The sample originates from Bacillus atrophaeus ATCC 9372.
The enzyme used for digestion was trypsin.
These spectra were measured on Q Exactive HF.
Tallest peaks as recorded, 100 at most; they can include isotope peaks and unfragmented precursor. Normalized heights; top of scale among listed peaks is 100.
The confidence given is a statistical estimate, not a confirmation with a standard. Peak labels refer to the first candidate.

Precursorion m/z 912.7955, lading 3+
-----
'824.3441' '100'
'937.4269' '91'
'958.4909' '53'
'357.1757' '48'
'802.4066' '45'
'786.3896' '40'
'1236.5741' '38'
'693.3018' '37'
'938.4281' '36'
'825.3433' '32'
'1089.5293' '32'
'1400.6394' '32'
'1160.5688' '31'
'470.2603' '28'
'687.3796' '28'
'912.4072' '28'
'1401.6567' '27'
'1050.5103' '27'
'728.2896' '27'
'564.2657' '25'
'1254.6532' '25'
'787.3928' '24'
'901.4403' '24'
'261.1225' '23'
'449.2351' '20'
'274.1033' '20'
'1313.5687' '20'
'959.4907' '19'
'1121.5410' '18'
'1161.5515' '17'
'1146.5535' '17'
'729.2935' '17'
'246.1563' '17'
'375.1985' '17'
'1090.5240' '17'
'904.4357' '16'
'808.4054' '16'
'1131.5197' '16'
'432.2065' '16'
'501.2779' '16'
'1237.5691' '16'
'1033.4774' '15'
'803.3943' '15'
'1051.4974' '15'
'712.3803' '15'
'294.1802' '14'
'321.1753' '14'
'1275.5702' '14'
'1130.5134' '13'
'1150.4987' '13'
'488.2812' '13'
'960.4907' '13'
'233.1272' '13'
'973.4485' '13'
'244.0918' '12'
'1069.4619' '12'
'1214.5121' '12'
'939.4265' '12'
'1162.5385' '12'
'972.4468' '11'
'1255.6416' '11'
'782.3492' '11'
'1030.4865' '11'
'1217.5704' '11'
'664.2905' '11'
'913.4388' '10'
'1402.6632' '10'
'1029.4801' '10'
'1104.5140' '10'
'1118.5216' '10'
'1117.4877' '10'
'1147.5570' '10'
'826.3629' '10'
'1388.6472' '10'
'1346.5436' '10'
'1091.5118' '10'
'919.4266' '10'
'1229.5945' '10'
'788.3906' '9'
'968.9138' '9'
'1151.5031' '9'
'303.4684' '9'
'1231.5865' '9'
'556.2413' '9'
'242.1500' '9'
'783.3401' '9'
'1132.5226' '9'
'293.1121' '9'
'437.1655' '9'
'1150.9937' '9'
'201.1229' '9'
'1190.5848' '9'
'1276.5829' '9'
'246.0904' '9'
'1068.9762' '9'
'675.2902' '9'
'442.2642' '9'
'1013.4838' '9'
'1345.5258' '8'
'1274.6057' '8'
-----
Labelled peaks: 201.12: a2, 321.18: y3, 357.18: b3, 432.21: y4-NH3, 442.26: a4, 449.24: y4, 470.26: b4, 564.27: y5, 675.29: y6-H2O, 693.30: y6, 712.38: b6, 808.41: b14++, 824.34: y7, 825.34: y7 iso1, 919.43: y8-H2O, 937.43: y8, 938.43: y8 iso1, 939.43: y8 iso2, 1033.48: y9-NH3, 1050.51: y9, 1104.51: y10-NH3, 1121.54: y10, 1190.58: y21++, 1236.57: y11, 1237.57: y11 iso1, 1254.65: b11
Candidates:
  LDQILEGKLDEFVDALIMEDQSSK 0.99
Mods: none
Chemical formula: C119H194N28O43S
Theoretical neutral mass: 2735.3575 Da
Error: +2.6 ppm
Intensity explained: 37%
Bond coverage: 13 of 23
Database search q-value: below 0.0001
From protein: Peptide chain release factor 1 (prfA, A0ABM5M258)
Species: Bacillus atrophaeus
Residues the ladder does not order: L1-Q3, L5-E6, G7-E11, F12-V13, S22-K24